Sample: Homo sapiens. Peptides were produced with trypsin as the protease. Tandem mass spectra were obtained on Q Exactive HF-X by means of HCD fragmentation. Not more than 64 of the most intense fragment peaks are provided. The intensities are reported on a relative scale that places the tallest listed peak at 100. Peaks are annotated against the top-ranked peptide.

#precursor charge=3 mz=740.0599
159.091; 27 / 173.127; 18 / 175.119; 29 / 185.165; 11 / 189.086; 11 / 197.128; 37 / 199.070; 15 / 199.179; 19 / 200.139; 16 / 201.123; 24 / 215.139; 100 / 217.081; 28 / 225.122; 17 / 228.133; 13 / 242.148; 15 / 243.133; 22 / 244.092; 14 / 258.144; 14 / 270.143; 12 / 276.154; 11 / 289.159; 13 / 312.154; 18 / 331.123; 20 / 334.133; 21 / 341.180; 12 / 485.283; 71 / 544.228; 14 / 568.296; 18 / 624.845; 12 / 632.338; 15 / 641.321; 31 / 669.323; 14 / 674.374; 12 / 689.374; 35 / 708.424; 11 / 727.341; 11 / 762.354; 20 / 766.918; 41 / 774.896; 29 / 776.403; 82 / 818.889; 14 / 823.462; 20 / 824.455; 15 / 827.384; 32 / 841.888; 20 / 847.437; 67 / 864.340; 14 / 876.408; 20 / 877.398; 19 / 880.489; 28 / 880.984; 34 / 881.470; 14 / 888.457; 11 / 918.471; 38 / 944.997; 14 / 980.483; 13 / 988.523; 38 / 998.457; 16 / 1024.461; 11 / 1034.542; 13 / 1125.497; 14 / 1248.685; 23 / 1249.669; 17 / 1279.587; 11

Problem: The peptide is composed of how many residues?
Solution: 19 amino acid residues.

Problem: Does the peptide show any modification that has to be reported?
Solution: The answer is no.

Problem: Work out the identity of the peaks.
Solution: y2 = 276.154, y8 = 1034.542, y10 = 1248.685, y10^2+ = 624.845, y11^2+ = 674.374, y13^2+ = 766.918, y14^2+ = 823.462, y15^2+ = 880.489, y16^2+ = 944.997, y17^2+ = 988.523, b2 = 243.133, y2-H2O = 258.144, b2-H2O = 225.122, b3-H2O = 312.154, a2 = 215.139, int SEN = 331.123, y15^2+ 13C = 880.984

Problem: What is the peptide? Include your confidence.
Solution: ELSENINAVTLMKEELKEK - near certain, 99%

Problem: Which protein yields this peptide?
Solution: Golgin subfamily A member 4 (GOLGA4, Q13439), residues 1347 to 1365.

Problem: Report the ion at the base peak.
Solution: Identity of m/z 215.139: a2 - the first 2 residues (EL), charge 1+, minus CO.

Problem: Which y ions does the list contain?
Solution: y2, y8, y10, y11, y13, y14, y15, y16 and y17.

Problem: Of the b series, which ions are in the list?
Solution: b2.